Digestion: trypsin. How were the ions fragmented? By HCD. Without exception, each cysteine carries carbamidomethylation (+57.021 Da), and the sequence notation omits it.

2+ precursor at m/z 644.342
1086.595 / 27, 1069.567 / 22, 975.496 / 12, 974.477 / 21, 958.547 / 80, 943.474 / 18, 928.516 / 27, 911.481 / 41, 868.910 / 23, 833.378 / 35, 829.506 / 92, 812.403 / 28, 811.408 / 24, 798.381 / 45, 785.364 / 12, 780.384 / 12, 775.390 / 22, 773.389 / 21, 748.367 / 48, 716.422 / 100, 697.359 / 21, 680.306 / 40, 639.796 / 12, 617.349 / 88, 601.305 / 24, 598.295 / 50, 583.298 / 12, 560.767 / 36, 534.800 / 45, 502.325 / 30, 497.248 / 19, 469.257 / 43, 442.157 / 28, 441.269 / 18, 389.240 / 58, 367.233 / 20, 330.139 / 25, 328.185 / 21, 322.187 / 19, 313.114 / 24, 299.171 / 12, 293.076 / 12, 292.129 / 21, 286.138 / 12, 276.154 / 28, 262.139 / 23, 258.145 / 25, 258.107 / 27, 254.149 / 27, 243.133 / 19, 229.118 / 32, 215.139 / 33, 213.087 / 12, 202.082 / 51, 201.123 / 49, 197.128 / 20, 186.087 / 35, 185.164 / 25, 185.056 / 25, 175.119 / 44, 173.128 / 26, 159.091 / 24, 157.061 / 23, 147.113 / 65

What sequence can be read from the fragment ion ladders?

The precursor at m/z 644.342, charge 2+, has a neutral mass of 1286.669 Da.

Reading from the C-terminal end, the y series starts at water plus a proton (19.018):
y1 147.113: +128.095 = K
y2 276.154: +129.041 = E
y3 389.240: +113.086 = L/I
y4 502.325: +113.085 = L/I
y5 617.349: +115.024 = D
y6 716.422: +99.073 = V
y7 829.506: +113.084 = L/I
y8 958.547: +129.041 = tentatively E
y9 1086.595: +128.048 = Q
Last y -> MH+ (whole peptide): 201.08 = a gap that may be N + S (this step gives no order)

From a start of one proton (1.007), the b ions read from the N-terminal end:
b2 202.082: +201.075 = a gap that may be N + S (this step gives no order)
b3 330.139: +128.057 = Q

What the steps support is {201.075}Q{129.041}LVDLLEK; they leave the rest open. Leu and Ile weigh the same, so both are written L.

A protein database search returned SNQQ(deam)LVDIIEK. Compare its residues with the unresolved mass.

SN accounts for the 201.075 gap (calc. 201.075).
Q(deam) accounts for the 129.041 gap (calc. 129.043).
The whole peptide comes to 1286.672 Da, against 1286.669 measured.

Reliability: 0.99
Peak assignments: 716.422 is y6; 829.506 is y7; 617.349 is y5; 958.547 is y8; 147.113 is y1; 389.240 is y3; 202.082 is b2; 201.123 is internal DI-CO; 534.800 is y9-H2O(2+); 215.139 is internal Q(deam)L-CO; 229.118 is internal DI; 502.325 is y4; 442.157 is b4-NH3; 276.154 is y2; 258.107 is internal QQ(deam); 1086.595 is y9; 185.056 is b2-NH3; 258.145 is y2-H2O; 330.139 is b3; 313.114 is b3-NH3; 1069.567 is y9-NH3; 328.185 is internal LVD; 243.133 is internal Q(deam)L; 441.269 is internal LVDI